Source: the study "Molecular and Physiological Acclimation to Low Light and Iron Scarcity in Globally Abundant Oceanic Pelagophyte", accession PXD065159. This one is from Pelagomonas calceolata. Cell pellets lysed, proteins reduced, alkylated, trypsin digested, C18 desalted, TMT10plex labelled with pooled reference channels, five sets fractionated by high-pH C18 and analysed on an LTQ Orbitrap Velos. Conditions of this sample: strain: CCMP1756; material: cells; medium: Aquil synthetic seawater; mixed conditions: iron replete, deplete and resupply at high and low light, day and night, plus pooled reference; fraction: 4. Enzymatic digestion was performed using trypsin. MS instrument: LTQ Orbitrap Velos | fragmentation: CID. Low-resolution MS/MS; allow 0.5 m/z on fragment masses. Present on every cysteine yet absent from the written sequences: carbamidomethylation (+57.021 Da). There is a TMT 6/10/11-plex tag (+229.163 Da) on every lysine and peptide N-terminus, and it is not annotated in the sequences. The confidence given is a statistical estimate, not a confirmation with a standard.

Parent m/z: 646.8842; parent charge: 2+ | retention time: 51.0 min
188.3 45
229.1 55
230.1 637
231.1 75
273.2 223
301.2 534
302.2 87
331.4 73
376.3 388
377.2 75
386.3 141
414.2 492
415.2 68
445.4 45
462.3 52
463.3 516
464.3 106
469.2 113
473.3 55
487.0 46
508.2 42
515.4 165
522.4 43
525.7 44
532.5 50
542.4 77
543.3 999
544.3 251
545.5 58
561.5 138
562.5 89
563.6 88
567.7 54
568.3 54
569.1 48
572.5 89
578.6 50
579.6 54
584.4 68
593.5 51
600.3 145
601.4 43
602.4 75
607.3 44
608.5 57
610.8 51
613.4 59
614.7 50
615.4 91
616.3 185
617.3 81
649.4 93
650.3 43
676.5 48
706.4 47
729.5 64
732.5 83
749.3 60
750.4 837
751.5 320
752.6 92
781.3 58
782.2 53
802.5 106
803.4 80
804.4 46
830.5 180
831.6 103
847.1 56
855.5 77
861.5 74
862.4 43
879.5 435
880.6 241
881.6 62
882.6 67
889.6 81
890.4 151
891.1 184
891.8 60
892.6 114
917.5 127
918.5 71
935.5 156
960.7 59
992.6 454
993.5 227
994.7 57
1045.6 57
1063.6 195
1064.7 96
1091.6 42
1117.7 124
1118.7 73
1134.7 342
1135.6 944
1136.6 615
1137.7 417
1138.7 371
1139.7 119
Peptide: ALETWSK [99%]
Theoretical neutral mass: 1291.7542 Da
Mass error: -0.3 ppm
Explained intensity: 47%
Bonds covered: 6 of 6
Residues the ladder does not order: none
Matched peaks: 543.3 (b3) | 750.4 (y4) | 301.2 (b1) | 463.3 (y2) | 414.2 (b2) | 992.6 (y6) | 879.5 (y5) | 376.3 (y1) | 751.5 (y4 isotope) | 544.3 (b3 isotope) | 880.6 (y5 isotope) | 993.5 (y6 isotope) | 273.2 (a1) | 830.5 (b5) | 515.4 (a3) | 386.3 (a2) | 917.5 (b6) | 464.3 (y2 isotope) | 802.5 (a5) | 831.6 (b5 isotope) | 649.4 (y3) | 732.5 (y4-H2O) | 377.2 (y1 isotope) | 861.5 (y5-H2O) | 918.5 (b6 isotope) | 415.2 (b2 isotope) | 445.4 (y2-H2O) | 650.3 (y3 isotope)